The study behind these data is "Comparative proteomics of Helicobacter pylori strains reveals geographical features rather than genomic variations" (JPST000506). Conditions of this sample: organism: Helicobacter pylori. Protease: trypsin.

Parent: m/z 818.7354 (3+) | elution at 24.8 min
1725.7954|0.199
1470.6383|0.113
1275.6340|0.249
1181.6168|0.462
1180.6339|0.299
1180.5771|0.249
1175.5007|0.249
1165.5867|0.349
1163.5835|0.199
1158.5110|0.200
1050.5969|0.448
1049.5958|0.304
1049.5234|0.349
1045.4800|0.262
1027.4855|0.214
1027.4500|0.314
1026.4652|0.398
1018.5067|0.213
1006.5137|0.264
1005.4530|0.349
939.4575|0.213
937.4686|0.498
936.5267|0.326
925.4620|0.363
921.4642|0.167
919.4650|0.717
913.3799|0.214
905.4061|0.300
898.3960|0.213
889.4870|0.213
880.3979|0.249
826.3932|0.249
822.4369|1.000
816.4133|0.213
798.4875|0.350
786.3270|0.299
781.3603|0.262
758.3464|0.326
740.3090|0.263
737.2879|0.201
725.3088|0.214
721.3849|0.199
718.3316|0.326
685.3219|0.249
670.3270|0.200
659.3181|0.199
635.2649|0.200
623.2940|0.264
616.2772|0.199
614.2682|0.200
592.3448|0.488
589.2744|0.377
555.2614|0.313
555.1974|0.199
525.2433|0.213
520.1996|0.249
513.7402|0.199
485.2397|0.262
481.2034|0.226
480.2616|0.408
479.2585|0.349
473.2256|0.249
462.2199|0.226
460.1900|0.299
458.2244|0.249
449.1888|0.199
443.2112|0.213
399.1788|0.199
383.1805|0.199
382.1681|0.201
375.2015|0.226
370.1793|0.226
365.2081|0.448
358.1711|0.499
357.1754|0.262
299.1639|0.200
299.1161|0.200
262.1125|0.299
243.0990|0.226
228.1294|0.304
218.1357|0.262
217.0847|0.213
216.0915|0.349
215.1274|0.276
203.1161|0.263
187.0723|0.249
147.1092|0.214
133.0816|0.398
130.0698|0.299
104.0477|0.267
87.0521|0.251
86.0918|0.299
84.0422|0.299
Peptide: LENQNASWTMVMLNTEINFAK
How sure: high, 90%
PTMs: none | Molecular formula: C107H168N28O34S2 | Calculated mass: 2453.1719 Da | Precursor error: +5.1 ppm | Explained intensity: 22% | Bonds covered: 8 of 20 | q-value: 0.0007 | Measured neutral mass: 2453.184 Da | Order not fixed by the main ion series: L1-N3, N5-A6, S7-M10, V11-N14, N18-K21
What each peak is: b3 = 357.1754; int(INF) = 375.2015; int(LNTE) = 458.2244; y4 = 479.2585; b4 = 485.2397; y5 = 592.3448; b6 = 670.3270; y6 = 721.3849; b7-NH3 = 740.3090; y7 = 822.4369; y8-NH3 = 919.4650; b9-H2O = 1026.4652; b9-NH3 = 1027.4500; y18++ = 1049.5234; b10-NH3 = 1158.5110; y10-NH3 = 1163.5835; b10 = 1175.5007